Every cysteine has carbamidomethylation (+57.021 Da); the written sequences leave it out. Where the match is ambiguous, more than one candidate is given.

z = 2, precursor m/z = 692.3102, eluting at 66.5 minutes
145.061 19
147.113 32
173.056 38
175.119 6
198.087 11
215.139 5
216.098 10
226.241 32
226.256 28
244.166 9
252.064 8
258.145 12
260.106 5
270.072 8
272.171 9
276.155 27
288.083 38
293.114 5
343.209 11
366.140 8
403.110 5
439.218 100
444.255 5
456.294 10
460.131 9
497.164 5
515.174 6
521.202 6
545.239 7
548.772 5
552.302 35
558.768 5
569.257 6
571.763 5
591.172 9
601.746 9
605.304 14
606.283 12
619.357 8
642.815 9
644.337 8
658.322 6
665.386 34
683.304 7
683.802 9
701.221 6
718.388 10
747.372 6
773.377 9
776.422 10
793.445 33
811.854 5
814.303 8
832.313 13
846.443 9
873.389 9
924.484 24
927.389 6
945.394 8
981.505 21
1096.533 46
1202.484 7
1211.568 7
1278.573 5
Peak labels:
y1 147.113
y2 276.155
y3 439.218
y4 552.302
y5 665.386
y6 793.445
y7 924.484
y8 981.505
y9 1096.533
y9 2+ 548.772
y10 1211.568
y10 2+ 606.283
b2 173.056
b3 288.083
b4 403.110
b5 460.131
b6 591.172
b8 832.313
b9 945.394
y2-H2O 258.145
y6-NH3 776.422
b3-H2O 270.072
b7-H2O 701.221
b8-H2O 814.303
b9-H2O 927.389
a2 145.061
prec-H2O 2+ 683.304
MQ internal 260.106
YE internal 293.114
prec-H2O 2+ 13C 683.802
Candidates, best first:
1. DGDN(deam)GMQLIYEK | 99%
Modifications: deamidation on N4; Formula: C58H90N14O23S; Monoisotopic mass: 1382.6024 Da; Precursor error: +2.5 ppm; Bond coverage: 10 of 11; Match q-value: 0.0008; From protein: Uridine/cytidine kinase UKL1, chloroplastic (UKL2, Q9LK34); Protein positions: 377-388; Species: Arabidopsis thaliana; Precursor neutral mass: 1382.606 Da

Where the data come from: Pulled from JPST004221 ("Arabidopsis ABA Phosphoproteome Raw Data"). Source species: Arabidopsis thaliana. Recorded for this sample: strain: Col-0; genotype: wild type; material: root; treatment: abscisic acid (ABA); dose: 50 µM; time: 0 min; extract: phosphopeptide enrichment (HAMMOC). The proteins underwent trypsin digestion. Tandem mass spectra were obtained on Q Exactive by means of HCD fragmentation.